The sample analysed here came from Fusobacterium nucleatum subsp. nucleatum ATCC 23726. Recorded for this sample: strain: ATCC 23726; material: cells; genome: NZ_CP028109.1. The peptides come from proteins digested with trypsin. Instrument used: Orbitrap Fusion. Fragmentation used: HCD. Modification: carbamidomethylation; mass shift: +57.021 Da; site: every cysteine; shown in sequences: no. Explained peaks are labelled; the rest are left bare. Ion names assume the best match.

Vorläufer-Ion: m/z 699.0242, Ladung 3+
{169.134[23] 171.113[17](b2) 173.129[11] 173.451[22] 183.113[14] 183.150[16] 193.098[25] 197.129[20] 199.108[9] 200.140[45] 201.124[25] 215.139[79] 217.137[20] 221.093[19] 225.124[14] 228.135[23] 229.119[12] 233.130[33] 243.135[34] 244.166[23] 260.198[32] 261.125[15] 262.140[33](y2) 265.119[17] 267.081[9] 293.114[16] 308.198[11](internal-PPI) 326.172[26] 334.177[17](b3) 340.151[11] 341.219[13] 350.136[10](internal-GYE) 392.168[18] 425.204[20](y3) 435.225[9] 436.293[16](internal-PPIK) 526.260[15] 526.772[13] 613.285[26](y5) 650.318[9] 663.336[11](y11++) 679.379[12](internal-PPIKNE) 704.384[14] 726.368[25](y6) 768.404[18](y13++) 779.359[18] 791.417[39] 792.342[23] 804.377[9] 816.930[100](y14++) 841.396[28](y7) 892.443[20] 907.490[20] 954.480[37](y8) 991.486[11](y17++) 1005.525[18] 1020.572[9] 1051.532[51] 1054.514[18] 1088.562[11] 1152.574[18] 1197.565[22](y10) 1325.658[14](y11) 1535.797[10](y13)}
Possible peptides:
- IGYEPPIKNEIDLSTYDK - near certain, 99%
PTMs: none
Elemental formula: C95H147N21O32
Calculated mass: 2094.0521 Da
Precursor error: -0.6 ppm
Bond coverage: 13 of 17
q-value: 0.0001
Protein match: Flavodoxin-like domain-containing protein (HMPREF0397_1702, D5RER7)
Species: Fusobacterium nucleatum
Order taken from the database: P6-I7, N9-E10, S14-T15, D17-K18
Apparently also in the isolation window: EITPYSSLEDIK (2+), giving 243.14 (b2); 260.20 (y2); 704.38 (y6); 791.42 (y7); 1051.53 (y9); 1152.57 (y10)